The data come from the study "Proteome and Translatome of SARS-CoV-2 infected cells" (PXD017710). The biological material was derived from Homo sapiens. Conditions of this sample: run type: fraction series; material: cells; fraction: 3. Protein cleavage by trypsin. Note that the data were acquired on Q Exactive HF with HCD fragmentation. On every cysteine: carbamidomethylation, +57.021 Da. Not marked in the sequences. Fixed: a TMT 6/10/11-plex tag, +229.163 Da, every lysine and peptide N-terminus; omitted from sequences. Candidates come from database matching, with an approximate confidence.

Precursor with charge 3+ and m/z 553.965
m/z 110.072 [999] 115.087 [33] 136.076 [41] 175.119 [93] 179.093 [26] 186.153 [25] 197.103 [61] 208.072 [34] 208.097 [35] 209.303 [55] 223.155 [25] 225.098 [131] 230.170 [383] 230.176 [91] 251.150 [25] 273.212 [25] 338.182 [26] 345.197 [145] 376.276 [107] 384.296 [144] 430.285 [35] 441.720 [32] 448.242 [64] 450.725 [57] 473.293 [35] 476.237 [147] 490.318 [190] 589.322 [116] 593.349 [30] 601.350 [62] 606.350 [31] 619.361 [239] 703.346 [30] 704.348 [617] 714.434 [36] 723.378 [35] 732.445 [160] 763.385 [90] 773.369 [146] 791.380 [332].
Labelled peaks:
376.28  y1
490.32  y2
619.36  y3
732.45  y4
345.20  b1
476.24  b2
589.32  b3
704.35  b4
791.38  b5
473.29  y2-NH3
601.35  y3-H2O
714.43  y4-H2O
773.37  b5-H2O
448.24  a2
763.39  a5
197.10  internal SH-CO
223.16  internal HL-CO
225.10  internal SH
251.15  internal HL
338.18  internal SHL
110.07  imm. H
230.17  intact tag
Sequence: DMLDSHLENK (confidence 0.99)
Modifications: only the fixed ones; Formula: C65[13C]8H120N16[15N]2O23S; Intensity explained: 83%; Bonds covered: 9 of 9; Protein: NIF3-like protein 1 (NIF3L1, Q9GZT8); Residues: 352-361; Organism: Homo sapiens; Precursor neutral mass: 1658.873 Da; Order taken from the database: none